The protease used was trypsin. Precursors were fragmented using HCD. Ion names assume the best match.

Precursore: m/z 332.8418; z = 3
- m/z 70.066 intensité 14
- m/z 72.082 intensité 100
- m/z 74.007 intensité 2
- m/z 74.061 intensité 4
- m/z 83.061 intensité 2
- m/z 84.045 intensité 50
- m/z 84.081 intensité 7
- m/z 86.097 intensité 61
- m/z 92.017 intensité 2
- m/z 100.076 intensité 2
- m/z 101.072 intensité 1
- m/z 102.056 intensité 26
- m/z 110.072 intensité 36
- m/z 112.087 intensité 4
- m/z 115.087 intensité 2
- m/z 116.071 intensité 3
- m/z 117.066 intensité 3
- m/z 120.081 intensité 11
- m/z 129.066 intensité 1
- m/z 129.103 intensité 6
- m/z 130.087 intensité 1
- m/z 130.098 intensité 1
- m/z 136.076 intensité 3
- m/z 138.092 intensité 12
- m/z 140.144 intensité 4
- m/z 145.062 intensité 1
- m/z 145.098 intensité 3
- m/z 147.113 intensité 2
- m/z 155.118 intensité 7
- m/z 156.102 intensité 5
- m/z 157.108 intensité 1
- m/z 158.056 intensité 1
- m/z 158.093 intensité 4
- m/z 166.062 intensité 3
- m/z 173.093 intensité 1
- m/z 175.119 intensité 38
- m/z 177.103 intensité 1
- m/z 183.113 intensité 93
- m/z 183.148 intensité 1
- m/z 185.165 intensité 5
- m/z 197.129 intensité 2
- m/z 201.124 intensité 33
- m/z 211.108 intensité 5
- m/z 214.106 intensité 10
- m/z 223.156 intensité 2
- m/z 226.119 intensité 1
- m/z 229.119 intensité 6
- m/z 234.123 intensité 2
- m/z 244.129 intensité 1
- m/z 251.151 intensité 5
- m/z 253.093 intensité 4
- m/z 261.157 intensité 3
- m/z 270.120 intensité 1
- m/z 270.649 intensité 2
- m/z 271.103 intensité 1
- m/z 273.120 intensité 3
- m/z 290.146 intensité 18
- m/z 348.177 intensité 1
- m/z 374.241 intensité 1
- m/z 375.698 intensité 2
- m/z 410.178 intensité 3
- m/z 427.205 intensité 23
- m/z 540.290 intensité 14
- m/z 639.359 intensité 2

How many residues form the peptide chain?
It contains 8 residues.

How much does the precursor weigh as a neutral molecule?
Result 995.504 Da; calc: (m/z − 1.00728) × 3.

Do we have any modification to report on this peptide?
None to report.

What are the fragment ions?
ion	m/z
y1	175.119
y2	290.146
y3	427.205
y3 2+	214.106
y4	540.290
y4 2+	270.649
y5	639.359
b2	229.119
y1-H2O	157.108
y1-NH3	158.093
y2-NH3	273.120
y3-NH3	410.178
y6-H2O 2+	375.698
b2-H2O	211.108
a1	102.056
a2	201.124
LH-CO internal	223.156
LH internal	251.151
HD internal	253.093
immonium V	72.082
immonium E-H2O	84.045
immonium L/I	86.097
immonium H	110.072
immonium R-NH3	112.087

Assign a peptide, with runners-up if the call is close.
1) EVEVLHDR: almost certain

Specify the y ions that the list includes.
y1, y2, y3, y4 and y5.